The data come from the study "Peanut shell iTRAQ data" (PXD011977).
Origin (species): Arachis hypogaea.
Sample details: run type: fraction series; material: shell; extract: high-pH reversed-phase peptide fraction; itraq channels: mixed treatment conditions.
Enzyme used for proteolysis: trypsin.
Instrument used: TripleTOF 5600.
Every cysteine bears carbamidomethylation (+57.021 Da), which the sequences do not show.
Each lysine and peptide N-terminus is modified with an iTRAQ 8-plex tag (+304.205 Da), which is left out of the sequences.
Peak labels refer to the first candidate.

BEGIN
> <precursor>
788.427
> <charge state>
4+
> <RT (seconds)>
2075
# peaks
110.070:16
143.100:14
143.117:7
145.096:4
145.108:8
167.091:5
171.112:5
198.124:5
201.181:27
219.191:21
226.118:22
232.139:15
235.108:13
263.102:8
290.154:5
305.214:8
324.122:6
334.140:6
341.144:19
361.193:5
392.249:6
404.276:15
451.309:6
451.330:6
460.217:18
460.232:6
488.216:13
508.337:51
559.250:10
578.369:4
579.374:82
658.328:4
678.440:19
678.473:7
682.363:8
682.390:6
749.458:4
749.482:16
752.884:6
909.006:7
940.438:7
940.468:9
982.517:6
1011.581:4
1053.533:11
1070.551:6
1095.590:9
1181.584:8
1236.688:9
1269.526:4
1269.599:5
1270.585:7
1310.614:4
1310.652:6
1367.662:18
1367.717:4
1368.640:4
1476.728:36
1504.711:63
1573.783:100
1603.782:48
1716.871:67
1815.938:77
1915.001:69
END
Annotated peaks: y3 = 579.374; b13 = 1815.938; b14 = 1915.001; b12 = 1716.871; b10 = 1504.711; y2 = 508.337; b11 = 1603.782; a10 = 1476.728; int PQ = 226.118; int PQN(+0.98) = 341.144; y4 = 678.440; b9 = 1367.662; y5 = 749.482; H immonium = 110.070; b1 = 404.276; int N(+0.98)F-CO = 235.108; b6 = 1053.533; int PQN(+0.98)FA = 559.250; y9 = 1236.688; b5 = 940.468; cleaved tag = 305.214; b7 = 1181.584; int N(+0.98)F = 263.102; b3 = 682.363; int AV-CO = 143.117; y1 = 451.309; b16++ = 1070.551; int N(+0.98)FA = 334.140; b8 = 1310.652; int AV = 171.112; int PQ-CO = 198.124; y7 = 1011.581
Rank 1: VYDEELQEGHVLVVPQN(+0.98)FAVAGK (95%)
Chemical formula: C129[13C]14H224N34[15N]2O43
Theoretical neutral mass: 3149.6858 Da
Explained intensity: 68%
Stretches of unproven order: Y2-D3, P15-Q16, N17-F18